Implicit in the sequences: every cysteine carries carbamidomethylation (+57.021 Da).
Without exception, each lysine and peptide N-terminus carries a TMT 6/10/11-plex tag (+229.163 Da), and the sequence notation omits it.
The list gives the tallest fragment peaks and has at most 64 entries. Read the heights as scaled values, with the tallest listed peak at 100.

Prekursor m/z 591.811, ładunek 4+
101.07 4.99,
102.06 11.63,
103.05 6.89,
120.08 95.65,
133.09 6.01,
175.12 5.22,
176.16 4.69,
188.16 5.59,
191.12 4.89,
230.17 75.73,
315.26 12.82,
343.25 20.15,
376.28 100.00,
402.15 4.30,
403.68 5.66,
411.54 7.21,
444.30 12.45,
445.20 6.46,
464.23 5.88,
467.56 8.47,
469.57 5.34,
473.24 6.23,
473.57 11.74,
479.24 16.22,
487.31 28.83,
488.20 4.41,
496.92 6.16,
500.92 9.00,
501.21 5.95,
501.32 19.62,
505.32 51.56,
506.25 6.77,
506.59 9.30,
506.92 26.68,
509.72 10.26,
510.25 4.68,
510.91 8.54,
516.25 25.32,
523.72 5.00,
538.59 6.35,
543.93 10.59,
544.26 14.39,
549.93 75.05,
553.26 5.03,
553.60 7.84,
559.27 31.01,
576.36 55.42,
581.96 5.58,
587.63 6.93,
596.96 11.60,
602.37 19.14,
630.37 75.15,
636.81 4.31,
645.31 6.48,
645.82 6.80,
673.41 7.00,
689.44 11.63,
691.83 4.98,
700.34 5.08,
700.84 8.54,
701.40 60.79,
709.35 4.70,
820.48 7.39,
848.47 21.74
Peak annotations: [(376.28, "y1+"), (120.08, "F immonium"), (230.17, "tag ion"), (630.37, "b4+"), (701.40, "b5+"), (576.36, "y3+"), (505.32, "y2+"), (487.31, "y2-H2O+"), (848.47, "b6+"), (343.25, "b1+"), (501.32, "b3+"), (602.37, "a4+"), (315.26, "a1+"), (444.30, "b2+"), (689.44, "y4+"), (102.06, "E immonium"), (700.84, "y10-NH3++"), (820.48, "a6+"), (673.41, "a5+"), (645.82, "y9++ 13C"), (506.25, "y16++++"), (645.31, "y9++"), (700.34, "y10-H2O++"), (101.07, "Q immonium"), (709.35, "y10++")]
Likeliest peptide: ITGEAFVQFASQELAEK and a calcium ion in place of two protons (+37.947 Da), position not fixed by the fragments [90%]
Protein match: Heterogeneous nuclear ribonucleoprotein F (Hnrnpf, Q9Z2X1)
Position in protein: 151-167
Organism: Mus musculus

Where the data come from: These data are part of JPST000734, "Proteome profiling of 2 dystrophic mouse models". Biological source: Mus musculus. Experimental condition: strain: C57BL/6 background; material: tibialis anterior muscle; health: mixed: healthy and Duchenne muscular dystrophy models; time: 80 weeks of age; multiplexed genotypes: wild type, mdx, mdx52 (3 mice each); fraction: IEF fraction 36. Proteolysis: trypsin. Acquired on Q Exactive with HCD.